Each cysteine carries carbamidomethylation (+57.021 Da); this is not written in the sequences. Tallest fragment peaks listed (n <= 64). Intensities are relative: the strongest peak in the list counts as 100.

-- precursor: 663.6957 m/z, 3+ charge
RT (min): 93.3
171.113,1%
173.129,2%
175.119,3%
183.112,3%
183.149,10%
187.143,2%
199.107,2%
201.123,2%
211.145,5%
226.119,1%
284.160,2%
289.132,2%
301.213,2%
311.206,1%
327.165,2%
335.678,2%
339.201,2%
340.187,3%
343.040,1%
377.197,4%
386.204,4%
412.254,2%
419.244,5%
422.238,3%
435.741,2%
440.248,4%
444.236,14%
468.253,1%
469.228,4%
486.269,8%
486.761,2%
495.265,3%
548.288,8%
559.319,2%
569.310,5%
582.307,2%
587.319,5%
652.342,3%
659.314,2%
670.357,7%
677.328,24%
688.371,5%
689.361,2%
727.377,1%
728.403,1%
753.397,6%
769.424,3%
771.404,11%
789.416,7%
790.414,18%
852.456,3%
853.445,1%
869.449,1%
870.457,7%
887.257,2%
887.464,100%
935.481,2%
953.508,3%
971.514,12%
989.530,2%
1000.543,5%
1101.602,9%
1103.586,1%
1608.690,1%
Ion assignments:
- 175.119: y1+
- 419.244: y3+
- 548.288: y4+
- 677.328: y5+
- 790.414: y6+
- 887.464: y7+
- 444.236: y7++
- 1000.543: y8+
- 1101.602: y9+
- 199.107: b2+
- 327.165: b4+
- 440.248: b5+
- 587.319: b6+
- 688.371: b7+
- 789.416: b8+
- 989.530: b10+
- 289.132: y2-NH3+
- 659.314: y5-H2O+
- 869.449: y7-H2O+
- 422.238: b5-H2O+
- 569.310: b6-H2O+
- 670.357: b7-H2O+
- 771.404: b8-H2O+
- 971.514: b10-H2O+
- 171.113: a2+
- 412.254: a5+
- 559.319: a6+
- 173.129: TV-CO internal
- 183.112: TV-H2O internal
- 183.149: LP-CO internal
- 201.123: TV internal
- 211.145: LP internal
- 226.119: PAG internal
- 339.201: PAGL internal
- 340.187: PIE internal
- 469.228: PIEE internal
- 486.269: PAGLF internal
Peptide matches:
  TPAGLFTTVTLPIEEIMR [very strong]
Modifications: none; Precursor mass error: +0.0 ppm; Bonds covered: 14 of 17; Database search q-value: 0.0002; Precursor neutral mass: 1988.065 Da

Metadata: Species sampled: Segatella baroniae B14. The sample: strain: B14; material: cells; medium: M2-B. Protease used: trypsin. Instrument: Q Exactive HF; fragmentation: HCD.